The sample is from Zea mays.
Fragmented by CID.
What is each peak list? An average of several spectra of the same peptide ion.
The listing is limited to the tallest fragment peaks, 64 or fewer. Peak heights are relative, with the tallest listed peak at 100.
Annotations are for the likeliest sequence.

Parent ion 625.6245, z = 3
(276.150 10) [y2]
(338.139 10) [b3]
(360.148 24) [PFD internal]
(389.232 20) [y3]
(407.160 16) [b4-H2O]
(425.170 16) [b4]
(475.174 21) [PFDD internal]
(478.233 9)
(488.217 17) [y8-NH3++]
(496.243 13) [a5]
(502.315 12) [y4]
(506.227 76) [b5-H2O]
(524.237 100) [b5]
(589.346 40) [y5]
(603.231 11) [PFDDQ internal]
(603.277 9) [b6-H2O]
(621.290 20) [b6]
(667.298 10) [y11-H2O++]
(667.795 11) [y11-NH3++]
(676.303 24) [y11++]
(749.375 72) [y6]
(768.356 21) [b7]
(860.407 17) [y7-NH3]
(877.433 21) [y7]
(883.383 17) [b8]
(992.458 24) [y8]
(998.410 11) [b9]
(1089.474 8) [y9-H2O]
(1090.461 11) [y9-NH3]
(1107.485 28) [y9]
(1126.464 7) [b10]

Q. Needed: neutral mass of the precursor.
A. Applying (m/z − 1.00728) × 3 yields 1873.852 Da.

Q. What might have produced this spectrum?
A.
- EHASVPFDDQC[Carbamidomethyl]SILEK	near certain, 99%

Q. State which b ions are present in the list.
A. b3, b4, b5, b6, b7, b8, b9 and b10.

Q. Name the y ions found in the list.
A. y2, y3, y4, y5, y6, y7, y8, y9 and y11.

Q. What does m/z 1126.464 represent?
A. m/z: 1126.464 | Ion: b10 | Description: the first 10 residues (EHASVPFDDQ), charge 1+